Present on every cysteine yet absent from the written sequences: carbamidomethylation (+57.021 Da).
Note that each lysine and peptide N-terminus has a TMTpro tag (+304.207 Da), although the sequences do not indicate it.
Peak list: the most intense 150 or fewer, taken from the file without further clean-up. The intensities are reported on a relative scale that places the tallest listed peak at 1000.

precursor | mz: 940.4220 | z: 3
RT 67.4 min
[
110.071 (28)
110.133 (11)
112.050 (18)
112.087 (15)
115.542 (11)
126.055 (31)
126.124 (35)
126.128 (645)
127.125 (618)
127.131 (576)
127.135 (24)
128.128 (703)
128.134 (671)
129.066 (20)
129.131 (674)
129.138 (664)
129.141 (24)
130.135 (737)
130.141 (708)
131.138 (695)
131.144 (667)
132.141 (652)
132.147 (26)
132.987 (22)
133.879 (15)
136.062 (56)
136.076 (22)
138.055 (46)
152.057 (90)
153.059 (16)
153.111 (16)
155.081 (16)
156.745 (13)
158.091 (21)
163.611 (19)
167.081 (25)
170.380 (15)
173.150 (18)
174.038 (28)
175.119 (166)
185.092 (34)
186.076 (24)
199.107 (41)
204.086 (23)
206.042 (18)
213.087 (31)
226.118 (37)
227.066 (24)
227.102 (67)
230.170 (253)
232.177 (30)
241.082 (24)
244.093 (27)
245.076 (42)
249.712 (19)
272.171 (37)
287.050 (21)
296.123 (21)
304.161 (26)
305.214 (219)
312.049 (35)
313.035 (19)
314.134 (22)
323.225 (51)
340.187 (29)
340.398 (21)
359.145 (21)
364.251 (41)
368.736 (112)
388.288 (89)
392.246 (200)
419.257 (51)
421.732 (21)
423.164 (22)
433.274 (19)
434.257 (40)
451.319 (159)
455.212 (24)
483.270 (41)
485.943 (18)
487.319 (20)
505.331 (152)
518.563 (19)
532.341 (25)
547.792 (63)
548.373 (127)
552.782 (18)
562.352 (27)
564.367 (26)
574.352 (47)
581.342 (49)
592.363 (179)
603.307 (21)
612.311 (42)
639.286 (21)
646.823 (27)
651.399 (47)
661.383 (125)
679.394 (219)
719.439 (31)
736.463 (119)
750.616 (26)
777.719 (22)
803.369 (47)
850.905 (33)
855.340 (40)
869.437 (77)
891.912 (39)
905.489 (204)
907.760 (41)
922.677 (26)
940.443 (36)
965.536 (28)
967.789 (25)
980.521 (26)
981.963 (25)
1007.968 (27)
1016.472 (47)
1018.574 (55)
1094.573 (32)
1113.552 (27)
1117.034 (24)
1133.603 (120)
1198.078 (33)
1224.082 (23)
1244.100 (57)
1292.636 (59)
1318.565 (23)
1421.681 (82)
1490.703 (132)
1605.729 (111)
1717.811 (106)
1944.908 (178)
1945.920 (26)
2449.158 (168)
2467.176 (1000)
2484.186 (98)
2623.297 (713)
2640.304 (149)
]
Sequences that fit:
- SLSSPELDS(ph)ES(ph)EENDKER	confident, 99%
Modifications: phosphorylation on S9 and phosphorylation on S11
Chemical formula: C97[13C]14H183N25[15N]4O51P2
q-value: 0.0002
Protein match: Leucine-rich repeats and immunoglobulin-like domains protein 3 (Lrig3, Q6P1C6)
Residues: 1069-1086
Order taken from the database: P5-E6, S9-S11, N14-D15
Fragment ions: 175.119 [y1], 304.161 [y2], 736.463 [y3], 368.736 [y3++], 965.536 [y5], 483.270 [y5++], 1094.573 [y6], 547.792 [y6++], 612.311 [y7++], 392.246 [b1], 505.331 [b2], 592.363 [b3], 679.394 [b4], 905.489 [b6], 1018.574 [b7], 1133.603 [b8], 158.091 [y1-NH3], 719.439 [y3-NH3], 603.307 [y7-H2O++], 1292.636 [y8-H3PO4], 646.823 [y8-H3PO4++], 1421.681 [y9-H3PO4], 487.319 [b2-H2O], 574.352 [b3-H2O], 661.383 [b4-H2O], 364.251 [a1], 564.367 [a3], 651.399 [a4], 907.760 [precursor-H3PO4+++], 296.123 [internal-SPE-H2O], 314.134 [internal-SPE], 340.187 [internal-PEL], 455.212 [internal-PELD], 112.087 [Imm-R-NH3], 305.214 [tag ion], 126.124 [reporter ion], 126.128 [reporter ion], 127.125 [reporter ion], 127.131 [reporter ion], 127.135 [reporter ion], 128.128 [reporter ion], 128.134 [reporter ion], 129.131 [reporter ion], 129.138 [reporter ion], 129.141 [reporter ion], 130.135 [reporter ion], 130.141 [reporter ion], 131.138 [reporter ion], 131.144 [reporter ion], 132.141 [reporter ion], 132.147 [reporter ion]

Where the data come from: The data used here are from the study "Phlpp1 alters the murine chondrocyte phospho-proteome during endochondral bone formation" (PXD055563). Derived from Mus musculus. Experimental condition: material: chondrocytes; extract: phosphopeptide enriched (Fe-NTA); fraction: 09. The peptides come from proteins digested with trypsin. Tandem mass spectra were obtained on Orbitrap Fusion Lumos.